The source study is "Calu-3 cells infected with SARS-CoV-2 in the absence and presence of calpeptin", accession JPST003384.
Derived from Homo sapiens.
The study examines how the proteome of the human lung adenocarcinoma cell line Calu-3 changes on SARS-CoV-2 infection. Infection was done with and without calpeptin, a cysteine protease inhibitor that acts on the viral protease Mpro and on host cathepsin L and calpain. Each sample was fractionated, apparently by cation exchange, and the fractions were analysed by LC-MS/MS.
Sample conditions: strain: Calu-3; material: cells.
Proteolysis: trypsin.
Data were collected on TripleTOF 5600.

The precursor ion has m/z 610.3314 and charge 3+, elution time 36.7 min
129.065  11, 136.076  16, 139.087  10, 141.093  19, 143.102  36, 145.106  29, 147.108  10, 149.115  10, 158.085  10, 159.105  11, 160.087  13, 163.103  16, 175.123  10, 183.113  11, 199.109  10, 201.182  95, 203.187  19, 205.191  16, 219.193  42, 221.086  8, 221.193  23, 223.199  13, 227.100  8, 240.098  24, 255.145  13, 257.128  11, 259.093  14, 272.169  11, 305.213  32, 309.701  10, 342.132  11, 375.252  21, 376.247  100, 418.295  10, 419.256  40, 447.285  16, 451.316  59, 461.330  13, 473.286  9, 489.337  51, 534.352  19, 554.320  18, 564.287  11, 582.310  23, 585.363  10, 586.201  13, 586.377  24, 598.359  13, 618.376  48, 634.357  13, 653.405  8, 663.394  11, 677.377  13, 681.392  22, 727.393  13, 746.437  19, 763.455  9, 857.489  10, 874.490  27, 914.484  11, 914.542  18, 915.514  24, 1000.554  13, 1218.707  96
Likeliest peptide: (+304.21)-ALEQQVEEM(+15.99)K(+304.21)
Probability: 90%
Alternatives: none
PTMs: an iTRAQ 8-plex tag on the N-terminus, oxidation on M9 and an iTRAQ 8-plex tag on K10
Molecular formula: C64[13C]14H133N19[15N]2O26S
Precursor mass error: -7.5 ppm
Share of listed intensity explained: 30%
Organism: Homo sapiens
Observed mass: 1827.972 Da
Order not shown by the fragments: V6-E7
Fragment annotation:
y1 451.316
y2 598.359
y3 727.393
b1 376.247
b2 489.337
b3 618.376
b4 746.437
b5 874.490
y2-CH4SO 534.352
y3-CH4SO 663.394
a2 461.330
tag ion 305.213